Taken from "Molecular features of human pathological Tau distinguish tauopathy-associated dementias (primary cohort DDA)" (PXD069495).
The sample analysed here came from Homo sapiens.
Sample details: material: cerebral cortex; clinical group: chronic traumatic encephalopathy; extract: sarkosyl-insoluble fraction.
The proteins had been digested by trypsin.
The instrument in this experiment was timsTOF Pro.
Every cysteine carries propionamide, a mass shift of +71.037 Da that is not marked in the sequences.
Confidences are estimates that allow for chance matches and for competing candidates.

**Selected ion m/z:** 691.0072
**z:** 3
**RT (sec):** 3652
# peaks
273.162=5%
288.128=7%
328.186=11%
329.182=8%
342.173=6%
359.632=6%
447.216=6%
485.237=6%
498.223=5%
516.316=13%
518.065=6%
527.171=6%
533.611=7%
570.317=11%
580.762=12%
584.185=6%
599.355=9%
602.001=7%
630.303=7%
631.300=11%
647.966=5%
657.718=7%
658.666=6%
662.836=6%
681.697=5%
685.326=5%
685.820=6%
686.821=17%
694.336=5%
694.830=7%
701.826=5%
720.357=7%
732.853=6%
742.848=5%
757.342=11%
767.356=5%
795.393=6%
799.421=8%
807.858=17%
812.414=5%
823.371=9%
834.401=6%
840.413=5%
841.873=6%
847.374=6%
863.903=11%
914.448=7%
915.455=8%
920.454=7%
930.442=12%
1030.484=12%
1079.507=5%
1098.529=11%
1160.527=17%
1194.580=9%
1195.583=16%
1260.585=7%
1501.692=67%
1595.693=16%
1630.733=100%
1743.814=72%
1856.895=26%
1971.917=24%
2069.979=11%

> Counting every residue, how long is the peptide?
The peptide has 17 residues.

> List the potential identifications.
VDILENQVMDNHM(ox)ELVR (prob. 90%); alternatively VDILENQVM(ox)DNHMELVR (prob. 5%)
The doubt is over which residue is modified.

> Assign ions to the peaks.
1630.733 y13 | 1743.814 y14 | 1501.692 y12 | 1856.895 y15 | 1971.917 y16 | 1160.527 y9 | 1195.583 y10-64 | 516.316 y4 | 580.762 y9(2+) | 570.317 b5 | 328.186 b3 | 863.903 y14-17(2+) | 599.355 y5-64 | 920.454 y15-17(2+) | 630.303 y10(2+) | 914.448 y7 | 485.237 int(LENQ) | 795.393 b7-17 | 685.820 y11-17(2+) | 685.326 p-17(3+) | 694.336 y11(2+) | 742.848 y12-17(2+) | 812.414 b7

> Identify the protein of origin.
Glutathione S-transferase Mu 5 (GSTM5, P46439), residues 97 to 113.